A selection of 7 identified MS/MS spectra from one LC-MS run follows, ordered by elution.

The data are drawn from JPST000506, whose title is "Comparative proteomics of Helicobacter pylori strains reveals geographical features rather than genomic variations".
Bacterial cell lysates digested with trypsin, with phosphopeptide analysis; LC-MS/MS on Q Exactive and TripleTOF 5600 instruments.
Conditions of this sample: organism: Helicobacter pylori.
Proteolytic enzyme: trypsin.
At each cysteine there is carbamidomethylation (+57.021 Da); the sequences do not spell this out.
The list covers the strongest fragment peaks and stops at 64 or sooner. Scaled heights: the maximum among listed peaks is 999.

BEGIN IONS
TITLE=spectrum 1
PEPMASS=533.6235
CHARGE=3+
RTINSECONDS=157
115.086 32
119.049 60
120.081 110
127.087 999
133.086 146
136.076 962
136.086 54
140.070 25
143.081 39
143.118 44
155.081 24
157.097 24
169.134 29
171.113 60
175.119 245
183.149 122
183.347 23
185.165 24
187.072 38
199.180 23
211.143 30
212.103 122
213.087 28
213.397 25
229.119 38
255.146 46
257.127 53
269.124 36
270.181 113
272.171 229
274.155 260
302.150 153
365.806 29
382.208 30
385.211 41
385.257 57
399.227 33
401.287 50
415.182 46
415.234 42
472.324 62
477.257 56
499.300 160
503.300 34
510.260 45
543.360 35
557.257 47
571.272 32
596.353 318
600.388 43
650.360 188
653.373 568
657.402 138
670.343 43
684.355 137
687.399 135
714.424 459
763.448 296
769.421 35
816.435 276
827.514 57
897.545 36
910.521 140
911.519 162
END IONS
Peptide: VGLLDADVYGPNIPR, 0.99
Peak identities:
Y immonium: 136.076
b2: 157.097
y1: 175.119
y2-NH3: 255.146
int GPN: 269.124
b3: 270.181
y2: 272.171
int GPNI: 382.208
y3: 385.257
int GLLD: 399.227
int LDAD: 415.182
y4: 499.300
y5: 596.353
y6: 653.373
b7: 684.355
y7: 816.435

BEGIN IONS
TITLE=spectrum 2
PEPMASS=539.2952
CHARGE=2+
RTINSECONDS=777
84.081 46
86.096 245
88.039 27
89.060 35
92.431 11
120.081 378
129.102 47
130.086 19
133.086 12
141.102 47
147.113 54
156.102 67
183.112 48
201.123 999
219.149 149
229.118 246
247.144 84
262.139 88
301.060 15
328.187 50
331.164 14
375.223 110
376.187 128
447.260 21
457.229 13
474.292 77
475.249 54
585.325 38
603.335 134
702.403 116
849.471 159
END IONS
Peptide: DIFVEVLDK, 0.99
Peak identities:
K-NH3 immonium: 84.081
L/I immonium: 86.096
a1: 88.039
F immonium: 120.081
y1-H2O: 129.102
y1-NH3: 130.086
y1: 147.113
a2: 201.123
int FV-CO: 219.149
b2: 229.118
int FV: 247.144
y2: 262.139
int VEV: 328.187
y3: 375.223
b3: 376.187
int EVLD: 457.229
y4: 474.292
int FVEV: 475.249
y5-H2O: 585.325
y5: 603.335
y6: 702.403
y7: 849.471

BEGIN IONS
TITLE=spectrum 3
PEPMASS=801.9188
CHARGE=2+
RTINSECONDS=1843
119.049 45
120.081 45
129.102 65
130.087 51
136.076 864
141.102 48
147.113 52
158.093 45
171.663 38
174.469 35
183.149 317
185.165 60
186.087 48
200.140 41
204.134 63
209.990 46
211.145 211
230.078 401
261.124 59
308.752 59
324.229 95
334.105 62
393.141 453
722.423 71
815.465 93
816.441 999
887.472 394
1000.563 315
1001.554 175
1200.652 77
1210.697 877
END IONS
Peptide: NDYPILAPMSVVAGR, 0.90
Peak identities:
Y immonium: 136.076
y1-NH3: 158.093
int PI-CO: 183.149
int PI: 211.145
b2: 230.078
int YP: 261.124
int PIL: 324.229
b3: 393.141
y8: 816.441
y9: 887.472
y10: 1000.563
y10 M+1: 1001.554
y12: 1210.697

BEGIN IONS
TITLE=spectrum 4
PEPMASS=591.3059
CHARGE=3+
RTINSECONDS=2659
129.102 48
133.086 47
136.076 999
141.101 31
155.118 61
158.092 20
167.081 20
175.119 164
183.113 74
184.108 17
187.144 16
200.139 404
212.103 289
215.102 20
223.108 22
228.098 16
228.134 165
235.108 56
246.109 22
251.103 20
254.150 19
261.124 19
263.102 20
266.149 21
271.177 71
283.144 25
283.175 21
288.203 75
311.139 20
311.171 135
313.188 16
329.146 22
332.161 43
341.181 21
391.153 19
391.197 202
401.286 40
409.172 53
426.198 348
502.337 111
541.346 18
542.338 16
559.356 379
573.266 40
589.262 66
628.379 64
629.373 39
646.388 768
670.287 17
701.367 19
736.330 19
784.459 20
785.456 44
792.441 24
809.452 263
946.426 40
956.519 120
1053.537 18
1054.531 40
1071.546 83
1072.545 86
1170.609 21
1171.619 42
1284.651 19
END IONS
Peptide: NLYPNVDFYSGTILR, 0.99
Peak identities:
Y immonium: 136.076
y1-NH3: 158.092
y1: 175.119
int PN-CO: 184.108
a2: 200.139
int PN: 212.103
int VD: 215.102
int YS-CO: 223.108
int SGT-H2O: 228.098
b2: 228.134
int DF-CO: 235.108
int SGT: 246.109
int YS: 251.103
int YP: 261.124
int DF: 263.102
y2-NH3: 271.177
int FY-CO: 283.144
y2: 288.203
int FY: 311.139
int PNV: 311.171
int NVD: 329.146
b3: 391.197
y3: 401.286
int YSGT: 409.172
int PNVD: 426.198
y4: 502.337
y5-H2O: 541.346
y5: 559.356
int PNVDF: 573.266
y6-H2O: 628.379
y6-H2O M+1: 629.373
y6: 646.388
b6: 701.367
int PNVDFY: 736.330
y7: 809.452
b8-NH3: 946.426
y8: 956.519
y9-H2O: 1053.537
y9: 1071.546
y9 M+1: 1072.545
y10: 1170.609
y11: 1284.651

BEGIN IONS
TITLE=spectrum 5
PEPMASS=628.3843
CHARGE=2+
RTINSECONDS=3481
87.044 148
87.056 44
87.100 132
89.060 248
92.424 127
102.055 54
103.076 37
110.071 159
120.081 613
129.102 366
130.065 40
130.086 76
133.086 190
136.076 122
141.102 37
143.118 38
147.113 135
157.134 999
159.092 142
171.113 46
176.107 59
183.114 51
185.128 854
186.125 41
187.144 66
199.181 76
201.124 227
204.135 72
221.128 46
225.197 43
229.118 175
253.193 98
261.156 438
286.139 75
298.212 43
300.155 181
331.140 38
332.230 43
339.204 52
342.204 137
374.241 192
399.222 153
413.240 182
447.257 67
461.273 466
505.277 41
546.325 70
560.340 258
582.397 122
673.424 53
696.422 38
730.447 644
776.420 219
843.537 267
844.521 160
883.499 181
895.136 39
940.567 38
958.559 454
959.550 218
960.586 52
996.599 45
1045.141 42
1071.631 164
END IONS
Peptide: ALIDLGLVSIGGK, 0.99
Peak identities:
y1-H2O: 129.102
y1-NH3: 130.086
int LG-CO: 143.118
y1: 147.113
a2: 157.134
int LG: 171.113
int SI-H2O: 183.114
b2: 185.128
y2-H2O: 186.125
int SI: 201.124
y2: 204.135
int ID: 229.118
y3: 261.156
int DLG: 286.139
b3: 298.212
int LID: 342.204
y4: 374.241
int IDLG: 399.222
b4: 413.240
y5: 461.273
y6: 560.340
y7: 673.424
b7: 696.422
y8: 730.447
y9: 843.537
y10: 958.559
y10 M+1: 959.550
y11: 1071.631

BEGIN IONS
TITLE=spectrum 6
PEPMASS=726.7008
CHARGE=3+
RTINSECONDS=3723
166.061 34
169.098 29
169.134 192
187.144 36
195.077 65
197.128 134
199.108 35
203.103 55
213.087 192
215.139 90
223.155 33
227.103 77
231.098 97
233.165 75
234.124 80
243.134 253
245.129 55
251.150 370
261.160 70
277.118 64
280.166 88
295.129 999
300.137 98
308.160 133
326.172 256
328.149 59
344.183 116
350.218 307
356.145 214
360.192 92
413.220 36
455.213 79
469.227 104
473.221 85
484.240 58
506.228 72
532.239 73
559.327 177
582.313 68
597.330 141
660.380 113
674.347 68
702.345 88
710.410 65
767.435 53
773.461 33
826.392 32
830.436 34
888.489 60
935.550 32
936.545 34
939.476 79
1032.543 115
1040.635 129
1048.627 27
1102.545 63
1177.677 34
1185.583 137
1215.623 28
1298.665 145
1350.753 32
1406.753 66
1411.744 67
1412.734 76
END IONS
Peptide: ETLEPVYGDGIKPEEIIFE, 0.90
Peak identities:
a2: 203.103
b2-H2O: 213.087
b2: 231.098
y2-H2O: 277.118
y2: 295.129
b3-H2O: 326.172
b3: 344.183
int PEE: 356.145
int PVY: 360.192
b4-H2O: 455.213
int PEEI: 469.227
b4: 473.221
int KPEE: 484.240
int PVYGD: 532.239
int PEEII: 582.313

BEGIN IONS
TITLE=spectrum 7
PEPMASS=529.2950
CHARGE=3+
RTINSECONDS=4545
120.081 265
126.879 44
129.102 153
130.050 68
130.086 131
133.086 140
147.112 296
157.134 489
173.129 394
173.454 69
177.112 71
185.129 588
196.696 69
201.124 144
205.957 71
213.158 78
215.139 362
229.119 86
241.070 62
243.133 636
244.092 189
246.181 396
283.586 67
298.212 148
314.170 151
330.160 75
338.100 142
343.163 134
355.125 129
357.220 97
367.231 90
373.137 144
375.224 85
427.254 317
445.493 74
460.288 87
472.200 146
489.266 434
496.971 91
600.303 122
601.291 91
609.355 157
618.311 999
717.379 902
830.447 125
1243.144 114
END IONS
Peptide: LALELESLVENEVK, 0.99
Peak identities:
y1-H2O: 129.102
y1-NH3: 130.086
y1: 147.112
a2: 157.134
int SL-CO: 173.129
b2: 185.129
int SL: 201.124
int LV: 213.158
int LE-CO: 215.139
int VE: 229.119
int LE: 243.133
int EN: 244.092
y2: 246.181
b3: 298.212
int ALE: 314.170
int LES: 330.160
int VEN: 343.163
int ENE-H2O: 355.125
int ENE: 373.137
y3: 375.224
b4: 427.254
int VENE: 472.200
y4: 489.266
y5-H2O: 600.303
y5: 618.311
y6: 717.379